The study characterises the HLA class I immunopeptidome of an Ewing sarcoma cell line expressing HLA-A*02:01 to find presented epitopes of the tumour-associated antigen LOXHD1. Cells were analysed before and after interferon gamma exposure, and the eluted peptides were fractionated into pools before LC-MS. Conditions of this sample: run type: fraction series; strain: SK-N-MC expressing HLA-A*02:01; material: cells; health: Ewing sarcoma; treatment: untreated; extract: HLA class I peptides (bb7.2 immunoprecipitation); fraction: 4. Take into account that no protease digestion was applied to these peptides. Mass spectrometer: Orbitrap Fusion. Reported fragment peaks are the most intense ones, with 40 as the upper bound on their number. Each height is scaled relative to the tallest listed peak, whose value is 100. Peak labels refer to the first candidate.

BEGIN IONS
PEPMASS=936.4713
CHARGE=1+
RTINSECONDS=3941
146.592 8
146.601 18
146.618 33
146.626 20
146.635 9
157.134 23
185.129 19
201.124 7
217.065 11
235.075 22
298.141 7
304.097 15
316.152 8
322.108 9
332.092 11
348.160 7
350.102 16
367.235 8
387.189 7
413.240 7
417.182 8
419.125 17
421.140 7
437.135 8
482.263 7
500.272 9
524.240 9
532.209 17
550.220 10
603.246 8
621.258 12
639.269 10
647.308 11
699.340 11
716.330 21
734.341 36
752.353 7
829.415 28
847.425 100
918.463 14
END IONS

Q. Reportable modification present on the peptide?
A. Yes. Modification list: oxidation on M6.

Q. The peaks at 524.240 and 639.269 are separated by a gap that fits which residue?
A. Gap: 115.029 | Match: aspartate (D) | Residue mass: 115.027

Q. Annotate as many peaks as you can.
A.
847.425: b8
734.341: b7
829.415: b8-H2O
157.134: a2
235.075: SM[+15.9949] internal
716.330: b7-H2O
185.129: b2
350.102: DSM[+15.9949] internal
304.097: SM[+15.9949]S-H2O internal
918.463: precursor-H2O
621.258: y6-H2O
647.308: b6
332.092: DSM[+15.9949]-H2O internal
217.065: SM[+15.9949]-H2O internal
639.269: y6
322.108: SM[+15.9949]S internal
500.272: b5
524.240: y5
316.152: IDS internal
437.135: DSM[+15.9949]S internal
752.353: y7
298.141: IDS-H2O internal
413.240: b4
348.160: M[+15.9949]SL internal
201.124: SL internal
482.263: b5-H2O

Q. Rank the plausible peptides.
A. ALIDSM[+15.9949]SLA - 0.99

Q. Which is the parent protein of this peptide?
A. X-ray repair cross-complementing protein 5 (XRCC5, P13010), residues 456 to 464.

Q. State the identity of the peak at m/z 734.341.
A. m/z 734.341 is identified as b7, representing the first 7 residues (ALIDSMS), charge 1+.

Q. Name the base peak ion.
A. The peak at m/z 847.425 is the ion b8, which here means the first 8 residues (ALIDSMSL), charge 1+.